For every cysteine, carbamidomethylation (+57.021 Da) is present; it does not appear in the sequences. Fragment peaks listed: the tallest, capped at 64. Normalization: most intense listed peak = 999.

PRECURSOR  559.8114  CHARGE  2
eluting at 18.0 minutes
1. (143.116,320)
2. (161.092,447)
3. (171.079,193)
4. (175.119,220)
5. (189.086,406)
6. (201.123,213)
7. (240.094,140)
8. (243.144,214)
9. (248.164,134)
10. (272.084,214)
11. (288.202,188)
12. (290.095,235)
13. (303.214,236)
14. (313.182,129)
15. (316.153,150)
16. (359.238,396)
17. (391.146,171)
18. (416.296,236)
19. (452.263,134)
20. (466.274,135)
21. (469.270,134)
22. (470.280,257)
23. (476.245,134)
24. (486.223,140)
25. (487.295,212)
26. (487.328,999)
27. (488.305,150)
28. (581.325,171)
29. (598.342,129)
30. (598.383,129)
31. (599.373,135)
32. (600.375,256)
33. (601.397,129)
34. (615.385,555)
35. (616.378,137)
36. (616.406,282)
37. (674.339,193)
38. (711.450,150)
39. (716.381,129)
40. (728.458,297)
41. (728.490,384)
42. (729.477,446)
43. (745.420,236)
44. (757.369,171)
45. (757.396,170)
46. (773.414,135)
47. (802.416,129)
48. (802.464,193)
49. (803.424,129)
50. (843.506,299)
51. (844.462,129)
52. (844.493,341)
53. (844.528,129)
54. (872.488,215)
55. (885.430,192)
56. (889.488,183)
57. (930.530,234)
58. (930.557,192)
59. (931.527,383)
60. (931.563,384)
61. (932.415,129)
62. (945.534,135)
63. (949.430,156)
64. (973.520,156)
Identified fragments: 161.09 (a2); 171.08 (b2-H2O); 189.09 (b2); 290.10 (internal-SSD); 303.21 (y2); 391.15 (b4); 416.30 (y3); 486.22 (b5-H2O); 487.33 (y4); 615.39 (y5); 711.45 (y6-NH3); 728.49 (y6); 843.51 (y7); 930.53 (y8)
Proposed sequence: TSSDLQALRK - secure, 99%
Modified residues: none
Theoretical neutral mass: 1117.6091 Da
Error: -0.8 ppm
Intensity explained: 32%
Protein match: Coiled-coil domain-containing protein 39 (Ccdc39, Q9D5Y1)
Order taken from the database: T1-S2, R9-K10

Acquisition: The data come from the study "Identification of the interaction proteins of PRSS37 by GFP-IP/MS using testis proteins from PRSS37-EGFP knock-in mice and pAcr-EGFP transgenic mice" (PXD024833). The biological source of the sample is Mus musculus. Conditions of this sample: material: testis; genotype: pAcr-EGFP transgenic; extract: anti-GFP immunoprecipitation. Proteins were cut into peptides with trypsin. The mass spectrometer used for acquisition was TripleTOF 5600.